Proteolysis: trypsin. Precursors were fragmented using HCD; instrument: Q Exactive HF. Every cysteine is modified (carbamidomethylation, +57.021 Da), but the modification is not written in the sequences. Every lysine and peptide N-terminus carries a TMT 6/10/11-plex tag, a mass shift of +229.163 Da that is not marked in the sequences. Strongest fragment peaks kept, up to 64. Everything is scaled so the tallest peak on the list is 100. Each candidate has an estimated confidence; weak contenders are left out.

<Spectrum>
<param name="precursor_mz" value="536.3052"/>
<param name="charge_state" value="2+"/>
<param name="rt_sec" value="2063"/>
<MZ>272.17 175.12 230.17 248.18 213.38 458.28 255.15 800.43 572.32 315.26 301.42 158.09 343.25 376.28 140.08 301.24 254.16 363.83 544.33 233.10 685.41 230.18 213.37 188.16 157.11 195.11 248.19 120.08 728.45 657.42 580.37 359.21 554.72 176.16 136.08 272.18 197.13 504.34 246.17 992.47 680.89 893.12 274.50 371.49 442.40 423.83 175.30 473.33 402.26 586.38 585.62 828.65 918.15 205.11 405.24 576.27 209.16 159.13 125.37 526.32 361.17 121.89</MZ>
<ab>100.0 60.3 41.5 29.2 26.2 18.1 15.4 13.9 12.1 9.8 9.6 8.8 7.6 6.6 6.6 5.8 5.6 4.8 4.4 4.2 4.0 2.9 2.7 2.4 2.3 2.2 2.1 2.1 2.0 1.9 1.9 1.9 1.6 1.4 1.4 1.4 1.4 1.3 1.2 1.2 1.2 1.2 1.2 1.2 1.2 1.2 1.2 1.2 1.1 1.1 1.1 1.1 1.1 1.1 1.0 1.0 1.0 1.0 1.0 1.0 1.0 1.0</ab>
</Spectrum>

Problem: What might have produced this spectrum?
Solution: IDNLDPR (prob. 95%)

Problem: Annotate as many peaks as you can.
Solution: 157.11 y1-H2O, 158.09 y1-NH3, 175.12 y1, 230.17 cleaved tag, 254.16 y2-H2O, 255.15 y2-NH3, 272.17 y2, 315.26 a1, 343.25 b1, 458.28 b2, 544.33 a3, 572.32 b3, 657.42 a4, 685.41 b4, 800.43 b5

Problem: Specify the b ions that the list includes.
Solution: b1, b2, b3, b4 and b5.